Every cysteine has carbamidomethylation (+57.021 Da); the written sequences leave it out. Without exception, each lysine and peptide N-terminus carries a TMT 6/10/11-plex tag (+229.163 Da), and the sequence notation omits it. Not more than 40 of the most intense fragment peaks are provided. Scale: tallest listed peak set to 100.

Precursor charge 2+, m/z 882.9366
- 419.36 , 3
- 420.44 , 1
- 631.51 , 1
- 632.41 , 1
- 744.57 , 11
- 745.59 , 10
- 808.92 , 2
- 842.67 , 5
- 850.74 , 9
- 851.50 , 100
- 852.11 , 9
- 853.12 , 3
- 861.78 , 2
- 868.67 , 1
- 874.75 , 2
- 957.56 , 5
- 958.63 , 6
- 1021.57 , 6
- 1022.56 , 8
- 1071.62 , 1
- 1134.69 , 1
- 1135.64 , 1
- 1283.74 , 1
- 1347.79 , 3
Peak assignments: 419.36 (y3), 631.51 (y5), 744.57 (y6), 1347.79 (y11), 1021.57 (b7), 1134.69 (b8), 842.67 (y7-17)
Ranking:
1) GMQVNM(ox)DIPDMLR [medium]
2) GM(ox)QVNMDIPDMLR [very low]
Protein: Nebulette (Nebl, B7ZCI2)
Observed mass: 1763.859 Da

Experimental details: The sample was prepared from Mus musculus. Proteins were proteolysed with trypsin. The peptide ions were fragmented by CID; the mass spectrometer was Orbitrap Fusion. MS2 resolution: low (0.5 m/z tolerance).